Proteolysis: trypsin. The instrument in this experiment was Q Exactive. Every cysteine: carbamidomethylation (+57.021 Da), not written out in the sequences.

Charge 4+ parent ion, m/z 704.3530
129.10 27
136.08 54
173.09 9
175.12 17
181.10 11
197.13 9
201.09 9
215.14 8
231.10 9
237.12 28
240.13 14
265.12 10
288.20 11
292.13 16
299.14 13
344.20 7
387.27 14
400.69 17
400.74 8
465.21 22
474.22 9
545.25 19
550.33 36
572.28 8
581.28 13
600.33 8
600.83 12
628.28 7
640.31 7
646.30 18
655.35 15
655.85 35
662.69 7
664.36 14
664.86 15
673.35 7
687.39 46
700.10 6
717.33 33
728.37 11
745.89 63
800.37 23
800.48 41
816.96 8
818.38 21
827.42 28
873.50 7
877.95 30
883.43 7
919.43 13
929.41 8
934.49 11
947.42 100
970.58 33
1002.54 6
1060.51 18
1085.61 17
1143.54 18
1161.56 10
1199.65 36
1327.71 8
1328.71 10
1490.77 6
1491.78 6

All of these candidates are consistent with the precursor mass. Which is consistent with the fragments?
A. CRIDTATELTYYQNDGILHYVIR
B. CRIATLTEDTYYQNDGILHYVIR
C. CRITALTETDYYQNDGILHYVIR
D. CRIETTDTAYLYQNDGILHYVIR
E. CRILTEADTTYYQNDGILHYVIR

CRIDTATELTYYQNDGILHYVIR, choice A.

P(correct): 0.99
Peak labels: 947.42 is b8, 745.89 is y12 2+, 136.08 is imm Y, 687.39 is y5, 800.48 is y6, 550.33 is y4, 1199.65 is y10, 655.85 is y11-NH3 2+, 717.33 is b6, 970.58 is y8, 877.95 is y14 2+, 827.42 is y13 2+, 237.12 is internal TY-CO, 800.37 is b7-H2O, 465.21 is b8-H2O 2+, 818.38 is b7, 545.25 is b4, 1060.51 is b9, 1143.54 is b10-H2O, 646.30 is b5, 1085.61 is y9, 175.12 is y1, 400.69 is b7-H2O 2+, 292.13 is internal YQ, 655.35 is y11-H2O 2+, 664.86 is y11 2+ isotope, 664.36 is y11 2+, 387.27 is y3, 919.43 is a8, 581.28 is b10 2+, 600.83 is y10 2+ isotope, 934.49 is y15 2+, 288.20 is y2, 265.12 is internal TY, 1328.71 is y11 isotope, 1161.56 is b10, 474.22 is b8 2+, 197.13 is internal LT-H2O, 231.10 is internal TE, 173.09 is internal TA, 600.33 is y10 2+, 215.14 is internal LT, 929.41 is b8-H2O, 1327.71 is y11, 400.74 is y6 2+, 572.28 is b10-H2O 2+, 344.20 is y5 2+, 628.28 is b5-H2O, 1491.78 is y12 isotope, 1490.77 is y12, 700.10 is p-NH3 4+